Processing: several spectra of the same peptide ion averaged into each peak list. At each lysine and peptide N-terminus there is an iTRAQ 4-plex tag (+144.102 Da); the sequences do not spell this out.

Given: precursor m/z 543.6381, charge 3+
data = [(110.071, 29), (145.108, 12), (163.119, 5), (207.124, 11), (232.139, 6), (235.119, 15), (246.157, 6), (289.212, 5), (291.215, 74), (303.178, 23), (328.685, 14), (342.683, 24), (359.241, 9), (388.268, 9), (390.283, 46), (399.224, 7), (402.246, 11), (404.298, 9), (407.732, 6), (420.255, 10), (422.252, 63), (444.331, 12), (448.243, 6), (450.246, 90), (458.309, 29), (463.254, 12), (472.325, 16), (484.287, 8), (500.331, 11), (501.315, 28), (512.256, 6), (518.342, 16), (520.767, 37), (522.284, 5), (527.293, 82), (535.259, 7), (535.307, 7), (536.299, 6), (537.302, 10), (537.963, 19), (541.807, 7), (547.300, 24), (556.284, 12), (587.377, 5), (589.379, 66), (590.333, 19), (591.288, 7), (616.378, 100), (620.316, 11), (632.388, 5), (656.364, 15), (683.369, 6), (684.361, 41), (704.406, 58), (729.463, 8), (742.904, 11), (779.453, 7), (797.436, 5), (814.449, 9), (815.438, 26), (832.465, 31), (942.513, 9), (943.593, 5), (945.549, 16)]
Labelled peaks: 110.071 -> H immonium, 145.108 -> whole tag, 207.124 -> int(PH-CO), 232.139 -> b1+, 235.119 -> int(PH), 291.215 -> y1+, 303.178 -> b2+, 342.683 -> b5++, 390.283 -> y2+, 399.224 -> b6++, 407.732 -> y6-H2O++, 422.252 -> a3+, 450.246 -> b3+, 463.254 -> b7++, 500.331 -> y3-H2O+, 501.315 -> y3-NH3+, 512.256 -> b8-NH3++, 518.342 -> y3+, 520.767 -> b8++, 537.963 -> p-NH3+++, 541.807 -> y8++, 547.300 -> b4+, 556.284 -> b9++, 589.379 -> y4+, 590.333 -> y9++, 591.288 -> int(PHLQD), 620.316 -> b10++, 656.364 -> a5+, 684.361 -> b5+, 704.406 -> y5+, 797.436 -> b6+, 814.449 -> y6-H2O+, 815.438 -> y6-NH3+, 832.465 -> y6+, 945.549 -> y7+
Proposed peptide: SAFPHLQDAQVK (near certain, 99%)
Modifications: only the fixed ones
Intensity explained: 68%

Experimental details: Biological source: Plasmodium falciparum. Fragmentation method: HCD.